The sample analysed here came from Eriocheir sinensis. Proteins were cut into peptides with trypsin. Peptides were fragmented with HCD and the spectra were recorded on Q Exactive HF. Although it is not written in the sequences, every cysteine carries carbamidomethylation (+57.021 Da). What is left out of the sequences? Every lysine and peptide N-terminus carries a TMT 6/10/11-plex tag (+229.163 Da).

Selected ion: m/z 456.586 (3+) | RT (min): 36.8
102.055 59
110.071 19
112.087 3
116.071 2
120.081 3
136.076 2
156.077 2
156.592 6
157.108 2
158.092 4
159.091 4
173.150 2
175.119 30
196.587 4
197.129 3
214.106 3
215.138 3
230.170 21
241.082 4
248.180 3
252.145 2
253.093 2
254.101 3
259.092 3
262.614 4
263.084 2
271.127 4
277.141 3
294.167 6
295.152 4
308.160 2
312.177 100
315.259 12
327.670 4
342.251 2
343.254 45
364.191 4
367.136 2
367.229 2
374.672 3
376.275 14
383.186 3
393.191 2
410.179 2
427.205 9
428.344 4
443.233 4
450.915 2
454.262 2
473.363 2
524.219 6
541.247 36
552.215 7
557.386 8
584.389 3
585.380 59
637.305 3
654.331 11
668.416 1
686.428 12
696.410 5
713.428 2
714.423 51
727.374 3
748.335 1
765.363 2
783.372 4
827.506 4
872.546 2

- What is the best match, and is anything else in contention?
  LLQ[Deamidated]ELNDHR
Conf.: 98%
Other candidates: nothing close

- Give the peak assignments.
    102.06 imm. E
  110.07 imm. H
  112.09 imm. R-NH3
  156.59 y2²⁺
  157.11 y1-H2O
  158.09 y1-NH3
  175.12 y1
  214.11 y3²⁺
  230.17 cleaved tag
  241.08 Q[Deamidated]E-H2O internal
  253.09 DH internal
  259.09 Q[Deamidated]E internal
  262.61 y4-NH3²⁺
  271.13 y4²⁺
  294.17 y2-H2O
  295.15 y2-NH3
  312.18 y2
  315.26 a1
  327.67 y5²⁺
  343.25 b1
  367.14 NDH internal
  383.19 y6-H2O²⁺
  410.18 y3-NH3
  427.21 y3
  428.34 a2
  450.92 p-NH3³⁺
  524.22 y4-NH3
  541.25 y4
  557.39 a3
  585.38 b3
  637.31 y5-NH3
  654.33 y5
  686.43 a4
  696.41 b4-H2O
  714.42 b4
  765.36 y6-H2O
  783.37 y6
  827.51 b5

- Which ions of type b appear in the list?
  b1, b3, b4 and b5.